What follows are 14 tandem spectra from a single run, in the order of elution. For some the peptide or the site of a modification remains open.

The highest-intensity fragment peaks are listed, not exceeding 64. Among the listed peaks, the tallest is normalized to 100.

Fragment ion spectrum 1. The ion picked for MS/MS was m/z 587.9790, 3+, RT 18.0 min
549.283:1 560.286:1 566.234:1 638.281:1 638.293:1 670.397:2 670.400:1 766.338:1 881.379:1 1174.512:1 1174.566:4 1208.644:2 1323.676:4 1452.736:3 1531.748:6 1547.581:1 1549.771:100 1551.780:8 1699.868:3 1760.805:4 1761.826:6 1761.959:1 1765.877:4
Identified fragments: y6 (670.40), y12 (1208.64), y13 +D (1323.68), y15 +PE (1549.77), y15-H2O (1531.75)
Sequence: VIPEDGPAAQNPGNVKR
How sure: fairly high, 90%
Monoisotopic mass: 1760.9169 Da; Observed mass: 1760.915 Da

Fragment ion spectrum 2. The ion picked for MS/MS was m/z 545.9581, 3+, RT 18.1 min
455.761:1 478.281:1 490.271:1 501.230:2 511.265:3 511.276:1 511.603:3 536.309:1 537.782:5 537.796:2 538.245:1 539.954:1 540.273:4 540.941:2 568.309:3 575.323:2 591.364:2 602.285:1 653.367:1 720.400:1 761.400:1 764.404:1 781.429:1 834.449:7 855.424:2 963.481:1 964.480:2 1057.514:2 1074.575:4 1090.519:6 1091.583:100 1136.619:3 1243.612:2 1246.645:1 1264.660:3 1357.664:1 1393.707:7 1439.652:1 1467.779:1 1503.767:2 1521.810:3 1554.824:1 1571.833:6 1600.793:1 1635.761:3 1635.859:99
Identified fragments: y5 (653.37), y6 +Q (781.43), y9²⁺ +PEK (568.31), y10 +E (1264.66), y11 +E (1393.71), y12 +K (1521.81), y12²⁺ (761.40), b4 (501.23), b7 +PEK (855.42), b10 +QIM[Oxidation] (1243.61), y6-NH3 (764.40), y8-NH3²⁺ (511.28), y10-H2O (1246.65), y12-H2O (1503.77), p-H2O³⁺ (539.95), p-NH3³⁺ (540.27)
Sequence: NKEEPEKQIM[Oxidation]FVK
How sure: fairly high, 90%
Monoisotopic mass: 1634.8338 Da; Observed mass: 1634.852 Da

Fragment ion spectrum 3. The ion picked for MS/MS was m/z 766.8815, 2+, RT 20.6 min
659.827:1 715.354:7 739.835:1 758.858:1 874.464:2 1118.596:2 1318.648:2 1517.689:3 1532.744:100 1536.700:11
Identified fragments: y8 (874.46), y12 (1318.65), y12²⁺ (659.83), p (1532.74)
Sequence: DVSDIEGEKDGIQK
How sure: low, 60%
Observed mass: 1531.748 Da

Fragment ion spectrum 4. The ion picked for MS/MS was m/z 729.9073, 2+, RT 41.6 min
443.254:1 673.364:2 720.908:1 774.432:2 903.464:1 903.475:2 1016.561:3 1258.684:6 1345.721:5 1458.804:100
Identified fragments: y6 (774.43), y7 +E (903.48), y8 +I (1016.56), y10 +LE (1258.68), y11 +S (1345.72), y11²⁺ (673.36), b4 (443.25), p-H2O²⁺ (720.91), p (1458.80)
Sequence: LSLEIEKLEQEK
How sure: fairly high, 90%
Monoisotopic mass: 1457.7977 Da; Protein match: Sushi domain-containing protein (G3N0S9); Protein's organism: Bos taurus; Observed mass: 1457.800 Da

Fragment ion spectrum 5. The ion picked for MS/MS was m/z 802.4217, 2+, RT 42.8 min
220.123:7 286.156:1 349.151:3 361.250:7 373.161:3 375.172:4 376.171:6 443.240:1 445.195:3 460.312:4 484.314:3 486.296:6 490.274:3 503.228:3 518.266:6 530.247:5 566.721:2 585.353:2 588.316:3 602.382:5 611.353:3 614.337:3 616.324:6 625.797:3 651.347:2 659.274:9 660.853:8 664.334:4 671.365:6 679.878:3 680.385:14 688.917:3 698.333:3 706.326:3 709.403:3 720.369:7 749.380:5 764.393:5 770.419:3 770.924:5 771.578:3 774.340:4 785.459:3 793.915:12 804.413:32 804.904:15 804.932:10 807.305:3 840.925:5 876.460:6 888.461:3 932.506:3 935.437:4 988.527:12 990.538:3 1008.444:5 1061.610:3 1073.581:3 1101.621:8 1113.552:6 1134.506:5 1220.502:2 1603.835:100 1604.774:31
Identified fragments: y3 +LTK (361.25), y4 +V (460.31), y6 +AA (602.38), y10 (988.53), y11 +L (1101.62), b3 +M[Oxidation]VQ (375.17), b4 +Q (503.23), b5 +L (616.32), y6-NH3 (585.35), a5 (588.32), p-CH4SO²⁺ (770.42), p-NH3²⁺ (793.92), p (1603.84), p-CH4SO²⁺ 13C (770.92)
Sequence: M[Oxidation]VQQLGEAEAAVLTK
How sure: fairly high, 90%
Monoisotopic mass: 1602.8287 Da; Protein match: Multidrug resistance-associated protein 4 (LOC528412, A0AAA9TUR1); Protein's organism: Bos taurus; Observed mass: 1602.829 Da

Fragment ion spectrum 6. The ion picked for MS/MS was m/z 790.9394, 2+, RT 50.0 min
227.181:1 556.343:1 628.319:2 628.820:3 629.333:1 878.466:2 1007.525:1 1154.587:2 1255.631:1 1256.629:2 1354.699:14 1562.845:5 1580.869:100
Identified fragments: y7 (878.47), y8 +E (1007.53), y9 +F (1154.59), y10 +T (1255.63), y10²⁺ (628.32), y11 +V (1354.70), b5-H2O (556.34), p (1580.87), y10²⁺ 13C (628.82), y10 13C (1256.63)
Sequence: LIVTFENNEFKVK
How sure: fairly high, 90%
Monoisotopic mass: 1579.8610 Da; Protein match: Galectin (LGALS2, A0A3Q1MK76); Protein's organism: Bos taurus; Observed mass: 1579.864 Da

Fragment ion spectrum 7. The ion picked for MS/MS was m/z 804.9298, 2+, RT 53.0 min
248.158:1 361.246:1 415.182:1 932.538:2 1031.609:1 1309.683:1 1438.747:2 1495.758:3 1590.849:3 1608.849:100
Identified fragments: y2 +TK (248.16), y3 +L (361.25), y8 (932.54), y9 +V (1031.61), y11 +DY (1309.68), y12 +E (1438.75), y13 +G (1495.76), b4 (415.18), p (1608.85)
Sequence: IGEDYVKDLSQLTK
How sure: fairly high, 90%
Monoisotopic mass: 1607.8407 Da; Protein match: Glycogen phosphorylase, liver form (PYGL, Q0VCM4); Protein's organism: Bos taurus; Observed mass: 1607.845 Da

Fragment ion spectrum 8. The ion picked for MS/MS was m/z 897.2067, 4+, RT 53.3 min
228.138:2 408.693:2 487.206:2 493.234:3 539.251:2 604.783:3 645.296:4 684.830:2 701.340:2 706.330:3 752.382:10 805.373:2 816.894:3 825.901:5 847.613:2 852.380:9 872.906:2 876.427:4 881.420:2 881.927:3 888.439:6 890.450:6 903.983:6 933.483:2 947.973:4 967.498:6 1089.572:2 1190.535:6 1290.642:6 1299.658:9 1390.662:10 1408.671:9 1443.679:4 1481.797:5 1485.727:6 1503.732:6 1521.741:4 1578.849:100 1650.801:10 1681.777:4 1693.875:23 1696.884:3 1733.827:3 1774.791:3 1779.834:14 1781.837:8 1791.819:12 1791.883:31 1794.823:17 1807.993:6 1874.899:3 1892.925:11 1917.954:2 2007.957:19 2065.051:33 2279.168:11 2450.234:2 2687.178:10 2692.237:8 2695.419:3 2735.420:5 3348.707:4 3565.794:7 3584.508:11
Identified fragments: y14 (1481.80), y15 +P (1578.85), y16 +D (1693.88), y17²⁺ +L (903.98), y19 +EE (2065.05), y20²⁺ +I (1089.57), y21 +T (2279.17), b6 (539.25), b9 +PSE (852.38), b13²⁺ (604.78), b15 +VT (1408.67), b16 +I (1521.74), b17 +E (1650.80), b17²⁺ (825.90), b18 +E (1779.83), b19 +L (1892.93), b20 +D (2007.96), y8-NH3 (888.44), b13-H2O (1190.54), b15-H2O (1390.66), b16-H2O (1503.73), b16-H2O²⁺ (752.38), b17-H2O²⁺ (816.89), b18-H2O²⁺ (881.42), b19-H2O (1874.90), internal EELD (487.21), b18-H2O²⁺ 13C (881.93)
Sequence: THAAGTPSEPSATVTIEELDPPPAPTLTVDRESAK
How sure: fairly high, 90%
Monoisotopic mass: 3584.7846 Da; Protein match: Alpha-1B-glycoprotein (A1BG, Q2KJF1); Protein's organism: Bos taurus; Observed mass: 3584.798 Da

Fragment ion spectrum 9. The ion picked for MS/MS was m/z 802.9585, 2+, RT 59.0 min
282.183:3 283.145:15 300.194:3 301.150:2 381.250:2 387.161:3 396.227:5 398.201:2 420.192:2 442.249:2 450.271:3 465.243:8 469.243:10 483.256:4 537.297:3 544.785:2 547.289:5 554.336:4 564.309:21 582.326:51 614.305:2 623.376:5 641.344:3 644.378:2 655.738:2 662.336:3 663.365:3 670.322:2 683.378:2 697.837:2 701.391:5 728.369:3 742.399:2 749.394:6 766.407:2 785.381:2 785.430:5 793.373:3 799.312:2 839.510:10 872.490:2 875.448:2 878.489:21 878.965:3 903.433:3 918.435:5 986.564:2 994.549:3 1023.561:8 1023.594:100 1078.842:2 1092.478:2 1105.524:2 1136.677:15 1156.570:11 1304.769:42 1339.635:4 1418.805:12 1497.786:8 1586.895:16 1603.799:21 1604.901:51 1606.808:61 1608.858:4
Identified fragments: y8 (839.51), y10 +PS (1023.59), y11 +L (1136.68), y13 +PA (1304.77), y14 +N (1418.81), b3 +VSN (301.15), b4 +P (398.20), b5 +A (469.24), b6 +L (582.33), b8 +PS (766.41), y13-NH3²⁺ (644.38), y14-NH3²⁺ (701.39), b6-H2O (564.31), p (1604.90), internal PAL (282.18), internal PGLL (381.25), internal NPAL (396.23)
Sequence: VSNPALPSPGLLGLNR
How sure: fairly high, 90%
Monoisotopic mass: 1603.9046 Da; Observed mass: 1603.902 Da

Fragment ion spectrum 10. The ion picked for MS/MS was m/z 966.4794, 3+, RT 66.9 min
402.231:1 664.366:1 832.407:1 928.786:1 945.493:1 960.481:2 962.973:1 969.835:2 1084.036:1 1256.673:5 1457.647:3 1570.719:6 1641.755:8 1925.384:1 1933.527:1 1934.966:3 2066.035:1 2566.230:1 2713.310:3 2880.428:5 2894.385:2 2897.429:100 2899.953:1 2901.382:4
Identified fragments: y4 (402.23), y8 (832.41), y9 +L (945.49), y12 +PTI (1256.67), y13²⁺ +A (664.37), y24 (2566.23), y25 +F (2713.31), y26³⁺ +A (928.79), b13 (1457.65), b14 +I (1570.72), b15 +A (1641.76), b19 (2066.04), b20²⁺ +T (1084.04), b18-H2O (1934.97), p-H2O³⁺ (960.48), p (2897.43)
Sequence: IAFGGEM[Oxidation]DEATRYIAPTILTDVDPGTK
How sure: fairly high, 90%
Monoisotopic mass: 2896.4164 Da; Protein match: Aldehyde dehydrogenase family 3 member A2 (ALDH3A2, A0A3Q1LJ52); Protein's organism: Bos taurus; Observed mass: 2896.416 Da

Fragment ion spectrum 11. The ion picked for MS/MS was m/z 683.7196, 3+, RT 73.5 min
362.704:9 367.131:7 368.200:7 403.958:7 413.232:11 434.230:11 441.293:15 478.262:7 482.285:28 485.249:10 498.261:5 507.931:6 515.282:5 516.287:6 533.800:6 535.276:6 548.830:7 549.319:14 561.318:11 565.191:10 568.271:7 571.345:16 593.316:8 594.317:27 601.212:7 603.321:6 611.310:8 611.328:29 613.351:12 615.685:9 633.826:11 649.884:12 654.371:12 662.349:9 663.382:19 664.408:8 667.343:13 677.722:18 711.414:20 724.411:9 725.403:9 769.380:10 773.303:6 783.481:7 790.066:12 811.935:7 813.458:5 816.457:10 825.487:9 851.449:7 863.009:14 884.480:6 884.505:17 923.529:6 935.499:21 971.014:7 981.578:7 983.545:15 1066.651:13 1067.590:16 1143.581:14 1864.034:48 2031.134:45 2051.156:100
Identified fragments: y4 (482.29), y5 +E (611.33), y6 +L (724.41), y6²⁺ (362.70), y7²⁺ +T (413.23), y9²⁺ +LQ (533.80), y17²⁺ (981.58), b8 (884.48), b9 +V (983.55), b10²⁺ +L (548.83), b12²⁺ +QT (663.38), y5-H2O (593.32), y8-H2O (935.50), y16-NH3²⁺ (923.53), b8-NH3²⁺ (434.23), b12-H2O²⁺ (654.37), b13-NH3²⁺ (711.41), p-H2O³⁺ (677.72)
Sequence: SVQDIKNVVLQTLEGHLR
How sure: fairly high, 90%
Monoisotopic mass: 2048.1378 Da; Protein match: Flotillin-2 (FLOT2, A6QLR4); Protein's organism: Bos taurus; Observed mass: 2048.137 Da

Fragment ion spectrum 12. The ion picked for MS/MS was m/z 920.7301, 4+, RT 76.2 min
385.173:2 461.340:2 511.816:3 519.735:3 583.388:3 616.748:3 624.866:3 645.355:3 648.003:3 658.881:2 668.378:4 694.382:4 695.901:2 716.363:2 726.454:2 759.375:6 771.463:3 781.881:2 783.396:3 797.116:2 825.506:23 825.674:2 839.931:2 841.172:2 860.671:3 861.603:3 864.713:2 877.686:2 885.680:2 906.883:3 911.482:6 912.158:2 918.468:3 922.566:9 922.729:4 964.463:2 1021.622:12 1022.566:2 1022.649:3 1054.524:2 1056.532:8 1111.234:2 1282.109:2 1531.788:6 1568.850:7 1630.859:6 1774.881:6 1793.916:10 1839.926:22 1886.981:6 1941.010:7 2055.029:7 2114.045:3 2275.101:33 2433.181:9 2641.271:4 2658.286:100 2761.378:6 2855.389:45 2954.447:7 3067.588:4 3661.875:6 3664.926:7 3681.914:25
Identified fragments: y14 (1531.79), y15 +V (1630.86), y16 +Y (1793.92), y17 +F (1941.01), y18 +N (2055.03), y19²⁺ +G (1056.53), y20 +Y (2275.10), y22 +SA (2433.18), y26 (2855.39), y27 +V (2954.45), y28 +L (3067.59), b7 (825.51), b8 +P (922.57), b9 +V (1021.62), b14 (1568.85), b17 +GNF (1886.98), y24-H2O (2641.27), y32-H2O²⁺ (1774.88), b12-H2O²⁺ (658.88), b13-H2O²⁺ (694.38), internal PESA (385.17)
Sequence: IEKLELVPVPESAYGNFYVGDAYLVLHTTQASR
How sure: fairly high, 90%
Monoisotopic mass: 3678.8934 Da; Protein match: Scinderin (SCIN, Q28046); Protein's organism: Bos taurus; Observed mass: 3678.891 Da

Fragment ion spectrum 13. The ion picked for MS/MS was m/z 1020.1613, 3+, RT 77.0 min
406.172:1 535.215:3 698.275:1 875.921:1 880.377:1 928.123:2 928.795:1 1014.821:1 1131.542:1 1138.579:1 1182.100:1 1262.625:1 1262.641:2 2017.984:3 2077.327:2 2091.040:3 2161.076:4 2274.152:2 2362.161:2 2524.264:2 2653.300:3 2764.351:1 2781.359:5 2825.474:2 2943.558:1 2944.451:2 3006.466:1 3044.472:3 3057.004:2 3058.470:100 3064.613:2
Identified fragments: y19 (2161.08), y20 +L (2274.15), y22 +YS (2524.26), y22²⁺ (1262.63), y23 +E (2653.30), y24 +Q (2781.36), y25 +Y (2944.45), b3 +NYQ (406.17), b4 +E (535.22), b5 +Y (698.28), y24-NH3 (2764.35), b7-H2O (880.38), p (3058.47)
Sequence: NYQEYSLANIIYYSLKESTTSEQSAR
How sure: fairly high, 90%
Monoisotopic mass: 3057.4567 Da; Protein match: ATP synthase F(1) complex subunit gamma, mitochondrial (ATP5F1C, P05631); Protein's organism: Bos taurus; Observed mass: 3057.462 Da

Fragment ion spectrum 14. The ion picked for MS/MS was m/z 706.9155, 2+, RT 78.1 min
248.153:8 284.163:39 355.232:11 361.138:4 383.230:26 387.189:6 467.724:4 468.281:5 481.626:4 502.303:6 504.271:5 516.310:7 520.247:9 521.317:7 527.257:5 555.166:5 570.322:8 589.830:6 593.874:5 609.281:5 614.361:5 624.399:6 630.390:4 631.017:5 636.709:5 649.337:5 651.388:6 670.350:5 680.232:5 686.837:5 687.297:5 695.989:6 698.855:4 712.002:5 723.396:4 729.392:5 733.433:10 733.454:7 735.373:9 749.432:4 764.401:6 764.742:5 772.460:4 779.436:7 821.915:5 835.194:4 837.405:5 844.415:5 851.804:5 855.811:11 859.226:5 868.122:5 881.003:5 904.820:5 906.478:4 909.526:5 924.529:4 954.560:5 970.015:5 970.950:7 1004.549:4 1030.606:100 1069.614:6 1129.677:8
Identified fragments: y6 (733.43), y9 +PSL (1030.61), y10 +V (1129.68), b3 +SPV (284.16), b4 +V (383.23), a4 (355.23), internal LFQL (502.30)
Sequence: SPVVPSLFQLLGR
How sure: fairly high, 90%
Monoisotopic mass: 1411.8187 Da; Protein match: Very-long-chain (3R)-3-hydroxyacyl-CoA dehydratase 3 (HACD3, A7YY55); Protein's organism: Bos taurus; Observed mass: 1411.816 Da

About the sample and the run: Sample species: Bos taurus. Microbial cells washed off faeces with tert-butanol/Tween buffer, bead-beaten in SDS lysis buffer, cleaned by SDS-PAGE, in-gel trypsin digestion; nano-LC-MS/MS on a timsTOF Pro. Conditions of this sample: material: feces; setting: rewilded free-ranging herd, forest and coastal foraging; extract: microbial cell protein, in-gel tryptic digest. The protease used was trypsin. Spectra from timsTOF Pro.